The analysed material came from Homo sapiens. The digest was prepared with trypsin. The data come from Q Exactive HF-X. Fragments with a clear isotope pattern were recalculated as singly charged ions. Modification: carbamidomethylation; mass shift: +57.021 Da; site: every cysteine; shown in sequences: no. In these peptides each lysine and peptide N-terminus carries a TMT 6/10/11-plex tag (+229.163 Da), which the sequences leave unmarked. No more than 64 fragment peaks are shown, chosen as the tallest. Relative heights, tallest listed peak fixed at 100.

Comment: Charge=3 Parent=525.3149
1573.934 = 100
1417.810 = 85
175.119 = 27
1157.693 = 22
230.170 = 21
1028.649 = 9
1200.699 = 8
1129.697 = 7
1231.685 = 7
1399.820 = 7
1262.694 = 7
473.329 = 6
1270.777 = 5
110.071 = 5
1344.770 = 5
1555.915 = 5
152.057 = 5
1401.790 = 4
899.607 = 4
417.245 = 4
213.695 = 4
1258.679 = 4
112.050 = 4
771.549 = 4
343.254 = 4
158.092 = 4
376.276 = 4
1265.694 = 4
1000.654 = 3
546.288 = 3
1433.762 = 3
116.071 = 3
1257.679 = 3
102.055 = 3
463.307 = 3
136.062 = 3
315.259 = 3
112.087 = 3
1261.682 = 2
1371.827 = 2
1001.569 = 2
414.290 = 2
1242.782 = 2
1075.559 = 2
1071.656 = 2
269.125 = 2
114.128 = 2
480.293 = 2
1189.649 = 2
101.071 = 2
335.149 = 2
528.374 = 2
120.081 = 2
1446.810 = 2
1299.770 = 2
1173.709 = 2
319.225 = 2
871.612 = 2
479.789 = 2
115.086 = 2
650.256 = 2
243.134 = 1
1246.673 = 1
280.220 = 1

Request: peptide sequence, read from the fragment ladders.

The uncharged mass of the precursor at m/z 525.3149 (3+) is 1572.923 Da.

y series (read from the C-terminus; start 19.018, water plus a proton):
y1 175.119: +156.101 = R
y3 417.245: +242.126 = a gap that may be E + L/I (this step gives no order)
y4 546.288: +129.043 = E
y ion 1231.685: +685.397 = a gap that this step does not resolve
Taking the last y ion from MH+ leaves 342.25 = L/I with the terminal +229.16

b-ion series, N-terminus onward, starting at 1.007 (a proton):
b1 343.254: +342.247 = L/I with the terminal +229.16
b2 414.290: +71.036 = A
b3 771.549: +357.259 = K(+229.16)
b4 899.607: +128.058 = Q
b5 1028.649: +129.042 = E
b6 1157.693: +129.044 = E
b7 1270.777: +113.084 = L/I
b8 1399.820: +129.043 = E
What remains between the final b ion and the whole peptide (MH+, less water)? 156.10 = R

The peptide LAKQEELER is the match, with a theoretical mass of 1572.924 Da. The steps do not tell L from I, so the letters chosen there are not shown by the ladders.

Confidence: 0.99
What each peak is: y1 +R = 175.12, y3 +LE = 417.25, y4 +E = 546.29, y8 = 1231.69, b1 +L = 343.25, b2 +A = 414.29, b3 +K = 771.55, b4 +Q = 899.61, b5 +E = 1028.65, b6 +E = 1157.69, b7 +L = 1270.78, b8 +E = 1399.82, y1-NH3 = 158.09, a1 = 315.26, a4 = 871.61, a5 = 1000.65, a6 = 1129.70, a7 = 1242.78, a8 = 1371.83, precursor = 1573.93, imm. Q = 101.07, imm. E = 102.06, imm. R-NH3 = 112.09, whole tag = 230.17